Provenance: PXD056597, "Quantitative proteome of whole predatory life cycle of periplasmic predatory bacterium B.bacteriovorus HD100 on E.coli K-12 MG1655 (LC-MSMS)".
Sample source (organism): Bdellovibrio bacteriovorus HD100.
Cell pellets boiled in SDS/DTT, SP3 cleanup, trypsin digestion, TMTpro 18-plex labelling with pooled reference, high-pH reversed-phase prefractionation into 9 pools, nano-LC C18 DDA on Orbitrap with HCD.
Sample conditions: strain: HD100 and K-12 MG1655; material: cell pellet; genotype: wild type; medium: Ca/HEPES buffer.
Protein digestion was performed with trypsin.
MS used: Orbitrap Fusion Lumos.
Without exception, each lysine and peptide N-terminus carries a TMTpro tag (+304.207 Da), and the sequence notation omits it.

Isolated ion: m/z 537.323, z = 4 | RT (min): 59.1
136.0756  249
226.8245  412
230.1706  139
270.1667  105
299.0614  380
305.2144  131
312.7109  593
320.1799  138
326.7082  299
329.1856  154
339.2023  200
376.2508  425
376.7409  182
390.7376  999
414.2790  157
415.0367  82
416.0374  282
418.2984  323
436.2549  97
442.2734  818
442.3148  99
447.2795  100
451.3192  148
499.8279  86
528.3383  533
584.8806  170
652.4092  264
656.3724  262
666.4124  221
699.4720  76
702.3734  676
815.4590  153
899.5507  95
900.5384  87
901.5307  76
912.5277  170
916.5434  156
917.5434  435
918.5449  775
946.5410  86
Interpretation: APNDIYIGDKK (99%)
Chemical formula: C79[13C]21H163N17[15N]6O27 | Matched intensity: 36% | Protein's organism: Bdellovibrio bacteriovorus | Measured neutral mass: 2145.263 Da
Marked peaks:
451.3192  y(1)
442.3148  y(2)(2+)
499.8279  y(3)(2+)
528.3383  y(4)(2+)
584.8806  y(5)(2+)
666.4124  y(6)(2+)
390.7376  y(8)(4+)
376.2508  b(1)
702.3734  b(4)
815.4590  b(5)
136.0756  imm Y
305.2144  tag ion